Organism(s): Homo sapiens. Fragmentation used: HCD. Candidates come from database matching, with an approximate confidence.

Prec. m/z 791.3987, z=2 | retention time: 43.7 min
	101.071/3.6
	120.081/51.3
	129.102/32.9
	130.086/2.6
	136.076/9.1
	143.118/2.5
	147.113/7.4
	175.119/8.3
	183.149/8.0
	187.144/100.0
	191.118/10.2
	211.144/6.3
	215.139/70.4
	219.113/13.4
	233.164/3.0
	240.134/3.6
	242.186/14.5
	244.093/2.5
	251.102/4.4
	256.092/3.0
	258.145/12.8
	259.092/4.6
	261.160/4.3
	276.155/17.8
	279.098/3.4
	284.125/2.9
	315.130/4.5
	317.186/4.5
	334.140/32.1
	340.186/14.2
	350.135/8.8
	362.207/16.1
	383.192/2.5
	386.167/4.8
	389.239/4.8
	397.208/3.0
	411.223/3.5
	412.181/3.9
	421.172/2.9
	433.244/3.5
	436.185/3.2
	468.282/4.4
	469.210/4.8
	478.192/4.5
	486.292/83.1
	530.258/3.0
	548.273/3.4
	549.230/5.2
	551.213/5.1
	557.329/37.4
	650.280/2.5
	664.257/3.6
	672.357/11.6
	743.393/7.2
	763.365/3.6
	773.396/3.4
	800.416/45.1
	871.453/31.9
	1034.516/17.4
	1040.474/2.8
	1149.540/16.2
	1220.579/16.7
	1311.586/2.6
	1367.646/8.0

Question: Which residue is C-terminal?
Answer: That is lysine (K).

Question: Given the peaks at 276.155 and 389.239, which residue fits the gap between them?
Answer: A difference of 113.084 is observed; it matches leucine or isoleucine (L/I), residue mass 113.084.

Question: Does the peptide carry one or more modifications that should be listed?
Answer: Yes, list deamidation on N5.

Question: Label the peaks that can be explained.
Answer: 120.08 = immonium F | 129.10 = y(1)-H2O | 130.09 = y(1)-NH3 | 136.08 = immonium Y | 147.11 = y(1) | 183.15 = int PI-CO | 187.14 = a(2) | 191.12 = int FA-CO | 211.14 = int PI | 215.14 = b(2) | 219.11 = int FA | 233.16 = int LF-CO | 244.09 = int GAD | 251.10 = int N(+0.98)Y-CO | 258.15 = y(2)-H2O | 261.16 = int LF | 276.16 = y(2) | 279.10 = int N(+0.98)Y | 284.13 = int DAP | 315.13 = int AGAD | 334.14 = int FAN(+0.98) | 340.19 = int PIE | 350.14 = int AN(+0.98)Y | 362.21 = b(3) | 389.24 = y(3) | 397.21 = int DAPI | 411.22 = int APIE | 421.17 = int AN(+0.98)YA | 433.24 = b(4) | 468.28 = y(4)-H2O | 486.29 = y(4) | 530.26 = b(5)-H2O | 548.27 = b(5) | 557.33 = y(5) | 672.36 = y(6) | 743.39 = y(7) | 800.42 = y(8) | 871.45 = y(9) | 1034.52 = y(10) | 1149.54 = y(11) | 1220.58 = y(12) | 1367.65 = y(13)

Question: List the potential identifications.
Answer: TLFAN(+0.98)YAGADAPIEK
Match confidence: firm, 99%

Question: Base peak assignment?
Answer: The ion a(2) gives the peak at m/z 187.144; it corresponds to the first 2 residues (TL), charge 1+, minus CO.